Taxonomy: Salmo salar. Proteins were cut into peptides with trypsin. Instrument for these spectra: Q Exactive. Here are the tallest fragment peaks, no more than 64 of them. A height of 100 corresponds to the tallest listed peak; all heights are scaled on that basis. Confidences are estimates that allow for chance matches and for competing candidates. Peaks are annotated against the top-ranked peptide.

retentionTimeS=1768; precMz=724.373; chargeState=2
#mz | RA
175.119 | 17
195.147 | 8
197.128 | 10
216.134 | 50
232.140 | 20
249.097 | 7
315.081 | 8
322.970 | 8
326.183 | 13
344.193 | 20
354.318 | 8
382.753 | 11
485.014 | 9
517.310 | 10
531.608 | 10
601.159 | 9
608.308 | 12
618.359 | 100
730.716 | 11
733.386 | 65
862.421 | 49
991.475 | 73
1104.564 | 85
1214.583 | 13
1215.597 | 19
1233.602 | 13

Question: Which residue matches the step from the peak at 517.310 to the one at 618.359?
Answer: The two peaks differ by 101.049; this matches threonine (T), residue mass 101.048.

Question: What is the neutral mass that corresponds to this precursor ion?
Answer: Multiplying (m/z − 1.00728) by 2 gives a neutral mass of 1446.731 Da.

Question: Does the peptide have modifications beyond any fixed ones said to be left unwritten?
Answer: Yes. What should be reported: deamidation on N7.

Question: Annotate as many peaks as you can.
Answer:
175.12,y1
216.13,b2
326.18,b3-18
344.19,b3
517.31,y4
618.36,y5
733.39,y6
862.42,y7
991.48,y8
1104.56,y9
1215.60,y10-17

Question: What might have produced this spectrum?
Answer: SKQLEEN[Deamidated]TTQLR
ID confidence: almost certain

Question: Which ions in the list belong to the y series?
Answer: y1, y4, y5, y6, y7, y8 and y9.

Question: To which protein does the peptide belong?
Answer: Leucine-rich repeat-containing protein DDB_G0290503 isoform X1 (LOC106569441, A0ABM3CUI0), residues 1008 to 1019.